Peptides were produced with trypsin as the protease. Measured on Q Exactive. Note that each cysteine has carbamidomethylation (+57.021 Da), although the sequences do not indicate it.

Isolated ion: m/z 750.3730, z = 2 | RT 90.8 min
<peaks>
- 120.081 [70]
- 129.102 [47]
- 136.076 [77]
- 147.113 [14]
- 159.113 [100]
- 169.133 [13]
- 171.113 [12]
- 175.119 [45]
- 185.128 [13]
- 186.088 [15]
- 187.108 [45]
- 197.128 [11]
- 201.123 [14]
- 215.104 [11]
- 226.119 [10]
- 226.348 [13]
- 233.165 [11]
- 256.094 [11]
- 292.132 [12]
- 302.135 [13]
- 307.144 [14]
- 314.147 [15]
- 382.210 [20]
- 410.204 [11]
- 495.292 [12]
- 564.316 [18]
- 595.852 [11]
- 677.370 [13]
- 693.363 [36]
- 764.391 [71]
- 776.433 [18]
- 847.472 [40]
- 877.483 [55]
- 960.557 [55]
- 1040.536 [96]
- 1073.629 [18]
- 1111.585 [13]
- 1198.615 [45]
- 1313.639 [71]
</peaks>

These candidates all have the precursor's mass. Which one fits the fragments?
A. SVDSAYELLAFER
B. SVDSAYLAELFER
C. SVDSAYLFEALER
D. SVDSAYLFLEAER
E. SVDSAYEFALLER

Pick B, SVDSAYLAELFER. Counting the matched b and y ions gives 8 for A, 11 for B, 9 for C, 9 for D and 8 for E.

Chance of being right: 0.99
Peak identities: 120.081 immonium F; 136.076 immonium Y; 159.113 a2; 175.119 y1; 185.128 internal-LA; 187.108 b2; 215.104 internal-VD; 302.135 b3; 564.316 y4; 693.363 y5; 764.391 y6; 877.483 y7; 1040.536 y8; 1111.585 y9; 1198.615 y10; 1313.639 y11